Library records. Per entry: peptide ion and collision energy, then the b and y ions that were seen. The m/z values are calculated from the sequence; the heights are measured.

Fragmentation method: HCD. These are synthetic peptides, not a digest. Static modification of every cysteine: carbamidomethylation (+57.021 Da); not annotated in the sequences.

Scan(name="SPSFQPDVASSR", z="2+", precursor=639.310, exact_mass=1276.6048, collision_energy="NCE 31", mz=[1093.527, 1006.495, 859.427, 731.368, 634.315, 595.794, 547.251, 519.289, 420.220, 419.193, 366.188, 349.183, 272.124, 185.092, 175.119], intensity=[18, 15, 21, 100, 4, 8, 10, 17, 6, 5, 2, 4, 10, 17, 3], annotation=["y10", "y9", "y8", "y7", "y6", "y11++", "b5", "y5", "y4", "b4", "y7++", "y3", "b3", "b2", "y1"])

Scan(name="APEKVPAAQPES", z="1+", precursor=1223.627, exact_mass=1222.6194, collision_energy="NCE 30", mz=[1118.584, 926.494, 892.489, 798.399, 764.430, 699.331, 693.393, 622.356, 525.303, 460.204, 426.235, 332.145, 298.140, 169.097], intensity=[6, 7, 68, 9, 25, 100, 11, 5, 70, 5, 24, 20, 9, 8], annotation=["b11", "y9", "b9", "y8", "b8", "y7", "b7", "b6", "b5", "y4", "b4", "y3", "b3", "b2"])

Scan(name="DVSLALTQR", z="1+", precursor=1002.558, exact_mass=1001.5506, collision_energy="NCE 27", mz=[887.531, 828.446, 788.462, 701.430, 700.388, 599.340, 588.346, 517.309, 486.256, 415.219, 404.225, 303.178, 302.135, 175.119], intensity=[100, 2, 6, 4, 8, 11, 5, 4, 25, 6, 4, 5, 4, 29], annotation=["y8", "b8", "y7", "y6", "b7", "b6", "y5", "y4", "b5", "b4", "y3", "y2", "b3", "y1"])

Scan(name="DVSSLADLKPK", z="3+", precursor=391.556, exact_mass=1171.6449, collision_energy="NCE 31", mz=[871.525, 784.493, 671.409, 600.372, 485.345, 479.782, 436.266, 392.750, 372.261, 336.208, 302.135, 300.689, 244.166, 243.176, 215.103, 147.113], intensity=[3, 23, 100, 56, 37, 7, 7, 14, 25, 7, 2, 2, 83, 8, 32, 11], annotation=["y8", "y7", "y6", "y5", "y4", "y9++", "y8++", "y7++", "y3", "y6++", "b3", "y5++", "y2", "y4++", "b2", "y1"])

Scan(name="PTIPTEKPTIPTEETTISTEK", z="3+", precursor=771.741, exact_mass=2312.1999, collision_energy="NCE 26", mz=[1546.785, 1449.732, 1348.684, 1235.600, 1138.547, 1108.581, 1078.614, 1058.057, 1037.500, 1001.515, 965.530, 952.989, 908.457, 902.465, 864.483, 837.943, 779.415, 773.896, 767.904, 767.430, 678.367, 674.846, 639.335, 618.304, 588.337, 577.319, 539.811, 510.292, 483.269, 464.235, 377.203, 312.192, 276.155, 199.108, 147.113], intensity=[21, 1, 2, 54, 11, 6, 19, 12, 11, 100, 5, 4, 10, 1, 1, 5, 9, 3, 1, 34, 5, 2, 6, 60, 1, 4, 4, 1, 2, 11, 3, 22, 2, 43, 3], annotation=["y14", "y13", "y12", "y11", "y10", "y20++", "b10", "y19++", "y9", "y18++", "b9", "y17++", "y8", "y16++", "b8", "y15++", "y7", "y14++", "b14++", "b7", "y6", "y12++", "b6", "y11++", "b11++", "y5", "b10++", "b5", "b9++", "y4", "y3", "b3", "y2", "b2", "y1"])

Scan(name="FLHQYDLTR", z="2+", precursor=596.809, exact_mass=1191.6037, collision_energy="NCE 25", mz=[932.458, 804.367, 795.400, 667.341, 526.277, 523.275, 504.278, 466.733, 398.219, 389.251, 261.160, 175.119], intensity=[16, 3, 27, 14, 5, 10, 3, 100, 18, 6, 3, 2], annotation=["y7", "b6", "y6", "y5", "b4", "y8++", "y4", "y7++", "b3", "y3", "b2", "y1"])

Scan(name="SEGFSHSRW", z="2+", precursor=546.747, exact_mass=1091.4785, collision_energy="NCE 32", mz=[1005.454, 888.396, 876.411, 819.390, 732.295, 672.321, 645.263, 585.289, 503.230, 448.230, 444.702, 438.709, 410.198, 361.198, 336.664, 293.148, 274.103, 217.082, 205.097], intensity=[2, 1, 94, 19, 1, 100, 4, 48, 17, 43, 12, 79, 16, 9, 31, 16, 49, 60, 9], annotation=["y8", "b8", "y7", "y6", "b7", "y5", "b6", "y4", "y8++", "y3", "b8++", "y7++", "y6++", "y2", "y5++", "y4++", "b3", "b2", "y1"])

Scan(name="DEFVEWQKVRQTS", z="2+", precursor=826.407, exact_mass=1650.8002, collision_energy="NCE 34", mz=[1407.738, 1260.670, 1161.601, 1032.558, 846.479, 806.336, 773.886, 768.894, 723.362, 718.421, 704.373, 659.333, 630.838, 620.256, 590.326, 581.304, 516.783, 491.257, 491.214, 423.743, 392.145, 335.156, 245.077, 207.098], intensity=[3, 14, 48, 46, 37, 4, 2, 2, 3, 30, 9, 5, 7, 8, 25, 8, 7, 22, 6, 1, 75, 1, 100, 1], annotation=["y11", "y10", "y9", "y8", "y7", "b6", "b12++", "y12++", "b11++", "y6", "y11++", "b10++", "y10++", "b5", "y5", "y9++", "y8++", "y4", "b4", "y7++", "b3", "y3", "b2", "y2"])

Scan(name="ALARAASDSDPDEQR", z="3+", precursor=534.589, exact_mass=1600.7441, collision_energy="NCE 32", mz=[958.459, 846.359, 843.432, 759.327, 756.400, 709.319, 644.300, 554.341, 547.247, 483.304, 432.220, 412.267, 380.167, 378.704, 322.654, 303.178, 185.128, 175.119], intensity=[45, 3, 8, 6, 19, 17, 100, 12, 29, 2, 19, 3, 5, 1, 74, 12, 10, 5], annotation=["b10", "y7", "b9", "y6", "b8", "y13++", "y5", "b6", "y4", "b5", "y3", "b4", "y6++", "b8++", "y5++", "y2", "b2", "y1"])

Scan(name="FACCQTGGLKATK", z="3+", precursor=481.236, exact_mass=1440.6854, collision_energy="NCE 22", mz=[674.420, 647.816, 612.297, 532.282, 379.143, 219.113], intensity=[7, 41, 100, 22, 4, 22], annotation=["y7", "y12++", "y11++", "y10++", "b3", "b2"])

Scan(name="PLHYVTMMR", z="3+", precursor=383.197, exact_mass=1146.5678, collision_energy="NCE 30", mz=[800.379, 637.316, 610.335, 538.248, 511.266, 469.223, 437.200, 348.203, 306.159, 269.627, 256.137, 211.144, 175.119, 174.605], intensity=[16, 16, 4, 100, 25, 6, 38, 59, 27, 1, 3, 3, 27, 2], annotation=["y6", "y5", "b5", "y4", "b4", "y7++", "y3", "b3", "y2", "y4++", "b4++", "b2", "y1", "b3++"])

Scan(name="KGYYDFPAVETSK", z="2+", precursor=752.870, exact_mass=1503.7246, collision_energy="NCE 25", mz=[1376.637, 1358.626, 1319.615, 1271.594, 1170.547, 1156.552, 1041.504, 993.489, 942.436, 878.462, 774.346, 731.393, 636.301, 634.341, 627.277, 585.777, 563.304, 521.256, 512.250, 464.235, 436.203, 349.187, 335.193, 234.145, 186.124, 147.113], intensity=[79, 21, 24, 31, 54, 42, 41, 53, 24, 94, 69, 100, 4, 4, 88, 3, 11, 9, 32, 38, 3, 29, 62, 41, 15, 22], annotation=["y12", "b12", "y11", "b11", "b10", "y10", "b9", "y9", "b8", "y8", "b6", "y7", "b11++", "y6", "b5", "b10++", "y5", "b9++", "b4", "y4", "b7++", "b3", "y3", "y2", "b2", "y1"])

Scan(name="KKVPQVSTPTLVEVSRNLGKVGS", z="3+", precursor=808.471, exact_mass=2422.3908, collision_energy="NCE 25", mz=[1084.108, 1081.636, 1034.573, 1017.589, 989.078, 872.484, 356.266, 257.197, 129.102], intensity=[15, 5, 100, 10, 5, 10, 50, 10, 10], annotation=["y21++", "b20++", "y20++", "b19++", "b18++", "y17++", "b3", "b2", "b2++"])

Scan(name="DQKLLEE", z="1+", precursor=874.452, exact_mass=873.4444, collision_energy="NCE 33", mz=[759.425, 727.398, 631.366, 598.356, 503.271, 485.272, 390.187, 372.188, 277.103, 244.093], intensity=[6, 12, 17, 32, 2, 100, 2, 28, 2, 44], annotation=["y6", "b6", "y5", "b5", "y4", "b4", "y3", "b3", "y2", "b2"])